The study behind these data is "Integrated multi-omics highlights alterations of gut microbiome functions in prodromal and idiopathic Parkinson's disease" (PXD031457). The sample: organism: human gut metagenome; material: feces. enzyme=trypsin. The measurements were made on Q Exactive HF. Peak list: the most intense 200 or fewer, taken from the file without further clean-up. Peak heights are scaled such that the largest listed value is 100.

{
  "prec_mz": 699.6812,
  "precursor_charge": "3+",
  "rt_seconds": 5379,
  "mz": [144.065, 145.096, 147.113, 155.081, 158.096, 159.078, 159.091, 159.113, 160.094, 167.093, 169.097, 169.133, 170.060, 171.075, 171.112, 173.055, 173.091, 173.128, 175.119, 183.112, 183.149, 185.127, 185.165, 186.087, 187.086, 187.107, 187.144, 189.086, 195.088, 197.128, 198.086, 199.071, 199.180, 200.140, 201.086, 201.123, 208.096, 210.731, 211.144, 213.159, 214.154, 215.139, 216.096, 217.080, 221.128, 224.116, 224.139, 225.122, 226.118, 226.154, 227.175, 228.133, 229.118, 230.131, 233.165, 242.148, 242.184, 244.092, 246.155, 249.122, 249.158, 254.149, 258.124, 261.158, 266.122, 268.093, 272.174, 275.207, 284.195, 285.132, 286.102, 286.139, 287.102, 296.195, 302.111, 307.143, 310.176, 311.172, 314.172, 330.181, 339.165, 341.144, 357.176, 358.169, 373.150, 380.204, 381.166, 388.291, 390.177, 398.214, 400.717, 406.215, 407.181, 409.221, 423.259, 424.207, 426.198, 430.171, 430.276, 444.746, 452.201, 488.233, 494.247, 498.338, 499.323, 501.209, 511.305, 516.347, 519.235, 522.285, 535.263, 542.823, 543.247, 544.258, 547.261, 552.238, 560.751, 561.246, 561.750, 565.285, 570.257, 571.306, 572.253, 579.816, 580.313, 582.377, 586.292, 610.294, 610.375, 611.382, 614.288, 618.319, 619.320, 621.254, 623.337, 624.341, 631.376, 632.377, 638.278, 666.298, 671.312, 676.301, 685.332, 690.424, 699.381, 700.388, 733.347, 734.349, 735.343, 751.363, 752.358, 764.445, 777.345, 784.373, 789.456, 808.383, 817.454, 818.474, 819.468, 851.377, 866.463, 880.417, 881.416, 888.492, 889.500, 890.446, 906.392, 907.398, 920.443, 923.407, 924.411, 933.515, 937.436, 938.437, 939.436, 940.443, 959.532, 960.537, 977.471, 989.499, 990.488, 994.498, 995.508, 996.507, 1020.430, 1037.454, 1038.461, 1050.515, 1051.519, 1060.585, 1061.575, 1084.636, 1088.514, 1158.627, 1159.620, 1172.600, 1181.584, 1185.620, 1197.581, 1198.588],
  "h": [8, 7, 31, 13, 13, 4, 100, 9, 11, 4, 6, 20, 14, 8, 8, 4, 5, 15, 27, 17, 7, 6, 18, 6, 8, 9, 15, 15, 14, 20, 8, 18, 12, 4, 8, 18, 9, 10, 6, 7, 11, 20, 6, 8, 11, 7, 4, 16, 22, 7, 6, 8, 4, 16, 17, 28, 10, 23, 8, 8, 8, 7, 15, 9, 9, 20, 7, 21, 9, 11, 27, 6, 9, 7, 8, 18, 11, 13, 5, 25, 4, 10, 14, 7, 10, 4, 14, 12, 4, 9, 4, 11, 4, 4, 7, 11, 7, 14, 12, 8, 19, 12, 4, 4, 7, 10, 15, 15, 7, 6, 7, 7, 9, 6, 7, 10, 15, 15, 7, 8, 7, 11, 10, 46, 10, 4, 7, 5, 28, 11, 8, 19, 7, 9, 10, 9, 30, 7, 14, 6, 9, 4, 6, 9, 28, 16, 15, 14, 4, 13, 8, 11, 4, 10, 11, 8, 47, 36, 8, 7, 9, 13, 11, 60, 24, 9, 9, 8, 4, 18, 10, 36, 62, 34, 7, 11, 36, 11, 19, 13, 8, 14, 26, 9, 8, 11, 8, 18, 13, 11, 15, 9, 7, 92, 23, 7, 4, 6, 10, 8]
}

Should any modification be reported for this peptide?
Modifications to report: none.

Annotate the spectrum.
147.113 y1
275.207 y2
388.291 y3
516.347 y4
631.376 y5
817.454 y6
888.492 y7
444.746 y7 2+
959.532 y8
1060.585 y9
920.443 y16 2+
258.124 b2
452.201 b4
638.278 b5
751.363 b6
808.383 b7
923.407 b8
1037.454 b9
519.235 b9 2+
498.338 y4-H2O
499.323 y4-NH3
400.717 y6-NH3 2+
522.285 y9-NH3 2+
733.347 b6-H2O
1020.430 b9-NH3
560.751 b10-H2O 2+
561.246 b10-NH3 2+
230.131 a2
424.207 a4
266.122 int AGH
286.139 int LGD
357.176 int DQL
358.169 int NTAA
373.150 int AWD
381.166 int GHW
430.171 int WDQ
494.247 int GHWL
501.209 int AWDQ
159.091 Imm-W
160.094 Imm-W isotope
561.750 b10-NH3 2+ isotope
632.377 y5 isotope
734.349 b6-H2O isotope
889.500 y7 isotope
924.411 b8 isotope
960.537 y8 isotope
1038.461 b9 isotope

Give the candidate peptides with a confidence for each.
WAGHWLGDNTAAWDQLKK
Conf.: confident, 99%